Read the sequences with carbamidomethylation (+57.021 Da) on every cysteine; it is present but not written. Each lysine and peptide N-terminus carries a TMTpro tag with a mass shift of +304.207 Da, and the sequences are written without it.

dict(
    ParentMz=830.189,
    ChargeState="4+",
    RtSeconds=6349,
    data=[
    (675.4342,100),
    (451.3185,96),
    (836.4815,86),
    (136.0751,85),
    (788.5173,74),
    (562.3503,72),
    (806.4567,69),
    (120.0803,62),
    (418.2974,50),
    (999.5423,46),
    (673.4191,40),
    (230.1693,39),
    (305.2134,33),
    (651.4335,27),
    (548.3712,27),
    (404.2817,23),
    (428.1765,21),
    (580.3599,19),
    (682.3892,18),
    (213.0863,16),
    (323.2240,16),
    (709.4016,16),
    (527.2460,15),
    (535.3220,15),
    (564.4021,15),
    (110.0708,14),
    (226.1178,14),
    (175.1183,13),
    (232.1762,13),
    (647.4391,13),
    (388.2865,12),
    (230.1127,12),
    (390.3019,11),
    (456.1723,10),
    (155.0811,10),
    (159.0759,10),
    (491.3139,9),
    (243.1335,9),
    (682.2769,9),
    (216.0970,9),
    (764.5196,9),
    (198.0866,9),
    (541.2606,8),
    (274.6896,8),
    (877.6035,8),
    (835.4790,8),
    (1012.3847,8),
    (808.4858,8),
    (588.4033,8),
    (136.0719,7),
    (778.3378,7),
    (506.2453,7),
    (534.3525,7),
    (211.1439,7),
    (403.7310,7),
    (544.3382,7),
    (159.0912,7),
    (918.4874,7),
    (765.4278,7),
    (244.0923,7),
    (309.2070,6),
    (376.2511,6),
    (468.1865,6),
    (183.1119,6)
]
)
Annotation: 451.3185 = y1 +K; 580.3599 = y2 +E; 709.4016 = y3 +E; 806.4567 = y4 +P; 403.7310 = y4++; 404.2817 = b1 +V; 491.3139 = b2 +S; 562.3503 = b3 +A; 675.4342 = b4 +I; 788.5173 = b5 +L; 544.3382 = b3-H2O; 534.3525 = a3; 647.4391 = a4; 226.1178 = int(PGA); 428.1765 = int(PSNE); 456.1723 = int(PDNE); 527.2460 = int(PSNEV); 120.0803 = imm F; 305.2134 = intact tag
What it could be: {"VSAILPGAPDNELPSNEVFQEPEEK": "high"}
PTMs: only the fixed ones
Molecular formula: C135[13C]14H235N31[15N]4O49
Calculated mass: 3316.7324 Da
Matched intensity: 47%
Bond coverage: 9 of 24
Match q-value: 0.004
Protein: Protein Niban 1 (Niban1, Q3UW53)
Location: 600-624
Organism: Mus musculus

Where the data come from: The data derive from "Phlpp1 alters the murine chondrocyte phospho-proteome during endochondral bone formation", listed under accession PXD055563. Species sampled: Mus musculus. The sample: material: chondrocytes; extract: total protein (unenriched); fraction: 11. Peptides were produced with trypsin as the protease. The instrument used was Orbitrap Fusion Lumos.